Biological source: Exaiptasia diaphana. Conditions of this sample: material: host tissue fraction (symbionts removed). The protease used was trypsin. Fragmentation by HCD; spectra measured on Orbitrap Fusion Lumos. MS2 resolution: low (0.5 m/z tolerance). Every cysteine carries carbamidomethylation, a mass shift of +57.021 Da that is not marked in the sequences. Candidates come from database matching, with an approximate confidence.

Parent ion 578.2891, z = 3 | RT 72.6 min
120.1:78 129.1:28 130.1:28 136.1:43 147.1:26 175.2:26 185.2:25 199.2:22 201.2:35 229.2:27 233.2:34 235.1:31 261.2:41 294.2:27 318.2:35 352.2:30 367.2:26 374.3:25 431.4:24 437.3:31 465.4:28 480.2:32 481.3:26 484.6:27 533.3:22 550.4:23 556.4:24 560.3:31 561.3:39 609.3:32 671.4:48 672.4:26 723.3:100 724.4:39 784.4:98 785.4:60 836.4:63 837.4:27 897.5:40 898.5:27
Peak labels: 147.1: y1 +K, 294.2: y2 +F, 556.4: y4 +DF, 671.4: y5 +D, 784.4: y6 +L, 897.5: y7 +L, 367.2: b3 +NHD, 480.2: b4 +L, 609.3: b5 +E, 723.3: b6 +N, 836.4: b7 +L, 129.1: y1-H2O, 235.1: b2-NH3, 120.1: imm. F, 672.4: y5 M+1, 724.4: b6 M+1, 785.4: y6 M+1, 837.4: b7 M+1, 898.5: y7 M+1
Peptide: NHDLENLLLDDFFK
Certainty: 99%
Other contenders: -
Elemental formula: C79H117N19O25; Calculated monoisotopic mass: 1731.8468 Da; Precursor error: -0.8 ppm; Explained intensity: 57%; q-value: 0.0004; Taxon: Exaiptasia diaphana; Measured neutral mass: 1731.845 Da; Residues the ladder does not order: N1-D3, D11-F12